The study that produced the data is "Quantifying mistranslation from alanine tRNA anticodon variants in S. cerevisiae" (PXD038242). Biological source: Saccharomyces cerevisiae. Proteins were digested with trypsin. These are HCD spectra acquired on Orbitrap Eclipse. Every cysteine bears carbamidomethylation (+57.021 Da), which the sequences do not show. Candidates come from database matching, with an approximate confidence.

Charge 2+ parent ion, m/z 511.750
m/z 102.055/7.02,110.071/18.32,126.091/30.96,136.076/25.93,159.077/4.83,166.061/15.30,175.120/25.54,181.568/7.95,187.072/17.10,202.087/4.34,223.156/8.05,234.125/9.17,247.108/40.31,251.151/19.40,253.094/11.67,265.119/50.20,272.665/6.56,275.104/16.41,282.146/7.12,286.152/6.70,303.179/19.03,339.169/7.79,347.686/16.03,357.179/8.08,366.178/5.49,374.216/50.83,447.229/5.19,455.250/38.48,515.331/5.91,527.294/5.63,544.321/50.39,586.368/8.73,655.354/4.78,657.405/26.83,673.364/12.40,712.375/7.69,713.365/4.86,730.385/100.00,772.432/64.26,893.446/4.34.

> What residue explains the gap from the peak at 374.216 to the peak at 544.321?
The distance between the peaks is 170.105, which fits the residue mass of lysine (K) with acetylation, 170.106.

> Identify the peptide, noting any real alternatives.
EYGEK(+42.01)AQR
Confidence: confident

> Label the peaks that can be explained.
* 730.385 = y6
* 374.216 = y3
* 544.321 = y4
* 265.119 = a2
* 126.091 = imm K(ac)-NH3
* 136.076 = imm Y
* 175.120 = y1
* 303.179 = y2
* 187.072 = int GE
* 275.104 = b2-H2O
* 673.364 = y5
* 357.179 = y6-NH3^2+
* 712.375 = y6-H2O
* 102.055 = a1
* 286.152 = y2-NH3
* 272.665 = y4^2+
* 527.294 = y4-NH3
* 447.229 = y7^2+
* 713.365 = y6-NH3
* 159.077 = int GE-CO
* 655.354 = y5-H2O
* 893.446 = y7

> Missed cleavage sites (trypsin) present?
Missed cleavages: none.

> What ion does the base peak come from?
Peak m/z 730.385 -> y6: the last 6 residues (GEKAQR), charge 1+.